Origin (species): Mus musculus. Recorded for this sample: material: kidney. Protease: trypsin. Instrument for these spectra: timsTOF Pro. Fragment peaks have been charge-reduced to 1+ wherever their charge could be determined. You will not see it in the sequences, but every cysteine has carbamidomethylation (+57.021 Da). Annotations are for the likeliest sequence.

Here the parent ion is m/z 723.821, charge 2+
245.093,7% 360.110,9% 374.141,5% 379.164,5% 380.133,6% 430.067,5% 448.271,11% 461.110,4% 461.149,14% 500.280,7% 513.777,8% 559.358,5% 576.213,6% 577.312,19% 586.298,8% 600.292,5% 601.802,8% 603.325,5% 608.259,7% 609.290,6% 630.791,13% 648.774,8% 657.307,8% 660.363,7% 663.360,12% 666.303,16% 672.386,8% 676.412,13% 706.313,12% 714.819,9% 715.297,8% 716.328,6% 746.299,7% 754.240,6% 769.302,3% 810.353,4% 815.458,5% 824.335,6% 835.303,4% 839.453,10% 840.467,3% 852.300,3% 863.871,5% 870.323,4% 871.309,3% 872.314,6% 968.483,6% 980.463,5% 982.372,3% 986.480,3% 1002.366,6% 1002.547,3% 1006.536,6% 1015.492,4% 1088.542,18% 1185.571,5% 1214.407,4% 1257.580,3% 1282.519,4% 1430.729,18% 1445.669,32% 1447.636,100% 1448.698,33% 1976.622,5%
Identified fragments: y3 +SK(+86.04)K = 448.271; y4 +E = 577.312; y6 +YV = 839.453; y7 +M(+15.99) = 986.480; y10++ +DET = 666.303; b3 +DDE = 360.110; b4 +T = 461.149; b7 +M(+15.99)YV = 870.323; y7-H2O = 968.483; y10-H2O++ = 657.307; b7-H2O = 852.300; b10-H2O = 1282.519; p-H2O++ = 714.819; p-NH3++ = 715.297
Call: DDETM(+15.99)YVESK(+86.04)K (favoured); DDETM(+15.99)YVESKK(+86.04) (outside chance)
Organism: Mus musculus
Neutral mass: 1445.627 Da